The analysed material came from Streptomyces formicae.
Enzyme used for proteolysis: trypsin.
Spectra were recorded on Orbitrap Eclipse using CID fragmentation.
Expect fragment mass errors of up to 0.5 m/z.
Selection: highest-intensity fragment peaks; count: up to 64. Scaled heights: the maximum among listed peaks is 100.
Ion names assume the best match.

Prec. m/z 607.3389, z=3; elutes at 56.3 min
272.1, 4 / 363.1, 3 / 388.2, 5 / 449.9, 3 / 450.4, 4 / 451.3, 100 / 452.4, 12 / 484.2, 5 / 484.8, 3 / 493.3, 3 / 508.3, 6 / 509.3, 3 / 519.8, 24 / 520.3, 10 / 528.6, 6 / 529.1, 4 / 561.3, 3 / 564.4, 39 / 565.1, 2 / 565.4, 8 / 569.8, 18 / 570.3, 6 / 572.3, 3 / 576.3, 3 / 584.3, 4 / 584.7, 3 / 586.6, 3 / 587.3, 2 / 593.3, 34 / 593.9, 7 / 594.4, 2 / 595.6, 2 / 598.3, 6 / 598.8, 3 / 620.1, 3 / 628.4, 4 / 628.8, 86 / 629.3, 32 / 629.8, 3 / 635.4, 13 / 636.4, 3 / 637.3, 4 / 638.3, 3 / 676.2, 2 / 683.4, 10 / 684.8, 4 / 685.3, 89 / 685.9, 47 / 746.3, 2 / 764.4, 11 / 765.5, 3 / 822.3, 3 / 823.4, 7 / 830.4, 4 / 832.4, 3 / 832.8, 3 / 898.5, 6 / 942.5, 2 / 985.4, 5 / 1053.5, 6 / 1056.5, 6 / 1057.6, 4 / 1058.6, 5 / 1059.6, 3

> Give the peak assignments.
451.3 is y1 +K[TMTpro] | 564.4 is y2 +L | 635.4 is y3 +A | 764.4 is y4 +E | 520.3 is b3 +[TMTpro]-GSA | 683.4 is b4 +Y | 898.5 is b6 +SQ | 985.4 is b7 +S | 1056.5 is b8 +A | 593.3 is b9++ +E | 628.8 is b10++ +A | 685.3 is b11++ +L | 519.8 is b8-H2O++ | 452.4 is y1 13C | 636.4 is y3 13C | 765.5 is y4 13C | 1057.6 is b8 13C

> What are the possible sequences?
[TMTpro]-GSAYSQSAEALK[TMTpro] - 99%

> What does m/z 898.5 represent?
m/z 898.5 = b6; the first 6 residues (GSAYSQ), charge 1+.